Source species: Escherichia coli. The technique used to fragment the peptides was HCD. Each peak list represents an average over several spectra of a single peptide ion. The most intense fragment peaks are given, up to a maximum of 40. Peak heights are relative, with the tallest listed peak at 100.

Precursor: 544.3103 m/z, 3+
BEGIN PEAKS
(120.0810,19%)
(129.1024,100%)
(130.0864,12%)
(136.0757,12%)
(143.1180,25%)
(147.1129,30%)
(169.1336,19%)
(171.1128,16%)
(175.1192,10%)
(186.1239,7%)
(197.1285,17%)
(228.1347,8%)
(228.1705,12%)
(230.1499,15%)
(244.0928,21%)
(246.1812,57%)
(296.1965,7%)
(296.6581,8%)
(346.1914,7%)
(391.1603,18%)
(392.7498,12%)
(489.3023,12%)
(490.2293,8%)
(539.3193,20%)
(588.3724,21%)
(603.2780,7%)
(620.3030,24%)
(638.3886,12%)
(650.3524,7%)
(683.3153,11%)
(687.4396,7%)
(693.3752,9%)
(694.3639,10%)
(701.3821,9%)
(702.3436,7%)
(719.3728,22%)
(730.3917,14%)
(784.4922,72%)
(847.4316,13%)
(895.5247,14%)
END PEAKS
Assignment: TKDQFVQPVVKDVK [99%]
Elemental formula: C74H123N19O22
Share of listed intensity explained: 81%
Cleavages seen: 9 of 13
Residues whose order the peaks leave open: T1-K2, D3-F5, K11-D12
Annotation: 120.08 Imm-F; 129.10 y1-H2O; 130.09 y1-NH3; 147.11 y1; 169.13 PV-CO internal; 197.13 PV internal; 228.13 VQ internal; 228.17 y2-H2O; 230.15 b2; 244.09 DQ internal; 246.18 y2; 296.20 PVV internal; 391.16 DQF internal; 392.75 y7++; 489.30 y4; 490.23 DQFV internal; 539.32 PVVKD internal; 588.37 y5; 603.28 b5-NH3; 620.30 b5; 638.39 PVVKDV internal; 687.44 y6; 693.38 b12++; 702.34 b6-NH3; 719.37 b6; 784.49 y7; 847.43 b7; 895.52 y8-NH3